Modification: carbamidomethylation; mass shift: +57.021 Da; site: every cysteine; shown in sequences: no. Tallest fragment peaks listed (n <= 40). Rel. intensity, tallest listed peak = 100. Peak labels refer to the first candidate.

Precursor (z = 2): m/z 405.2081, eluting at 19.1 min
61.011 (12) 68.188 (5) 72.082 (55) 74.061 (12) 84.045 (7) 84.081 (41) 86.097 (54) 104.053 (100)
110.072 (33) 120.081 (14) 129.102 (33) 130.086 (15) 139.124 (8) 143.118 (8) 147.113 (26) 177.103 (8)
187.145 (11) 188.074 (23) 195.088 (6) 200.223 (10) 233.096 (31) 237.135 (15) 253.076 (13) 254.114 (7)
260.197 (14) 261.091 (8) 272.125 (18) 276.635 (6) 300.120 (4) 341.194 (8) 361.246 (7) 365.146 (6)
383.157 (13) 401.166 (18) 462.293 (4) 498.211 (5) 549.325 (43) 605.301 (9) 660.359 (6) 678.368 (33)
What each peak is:
y1 +K 147.113
y2 +I 260.197
y3 +T 361.246
y4 +T 462.293
y5 +S 549.325
y6 +E 678.368
b2 +ME 261.091
y1-H2O 129.102
y1-NH3 130.086
y6-H2O 660.359
a2 233.096
imm T 74.061
imm E-H2O 84.045
imm K-NH3 84.081
imm L/I 86.097
imm M 104.053
Proposed peptide: MESTTIK (prob. 0.99)
Modified residues: none | Molecular formula: C33H60N8O13S | Calculated mass: 808.4001 Da | Error: +2.0 ppm | Share of listed intensity explained: 58% | Bonds covered: 6 of 6 | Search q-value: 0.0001 | Measured neutral mass: 808.402 Da

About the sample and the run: Sample conditions: organism: Treponema phagedenis; material: cell pellet. Enzyme: trypsin. Mass spectrometer: Q Exactive.